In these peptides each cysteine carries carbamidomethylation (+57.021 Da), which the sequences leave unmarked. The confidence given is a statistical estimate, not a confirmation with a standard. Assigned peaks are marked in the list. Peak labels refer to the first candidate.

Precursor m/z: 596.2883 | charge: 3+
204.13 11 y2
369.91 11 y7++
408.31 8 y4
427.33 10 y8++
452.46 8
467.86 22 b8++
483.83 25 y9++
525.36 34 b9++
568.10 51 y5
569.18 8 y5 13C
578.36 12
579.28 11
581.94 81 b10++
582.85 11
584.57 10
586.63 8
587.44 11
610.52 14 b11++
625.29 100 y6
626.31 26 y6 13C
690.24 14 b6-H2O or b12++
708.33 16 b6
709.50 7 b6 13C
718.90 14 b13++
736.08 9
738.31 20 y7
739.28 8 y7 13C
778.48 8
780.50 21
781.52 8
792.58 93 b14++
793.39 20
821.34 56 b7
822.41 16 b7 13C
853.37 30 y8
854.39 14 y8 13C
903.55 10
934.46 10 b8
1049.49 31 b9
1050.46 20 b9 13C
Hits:
- KGDEFMILDIGCGFGK (prob. 0.99)
Modifications: only the fixed ones | Calculated monoisotopic mass: 1785.8430 Da | Explained intensity: 84% | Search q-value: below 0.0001

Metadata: Organism(s): Magallana gigas. Sample conditions: material: gill mitochondria; extract: phosphoprotein-enriched mitochondrial proteins. Cleaved with trypsin. Fragments were measured at unit resolution, so match them within 0.5 m/z.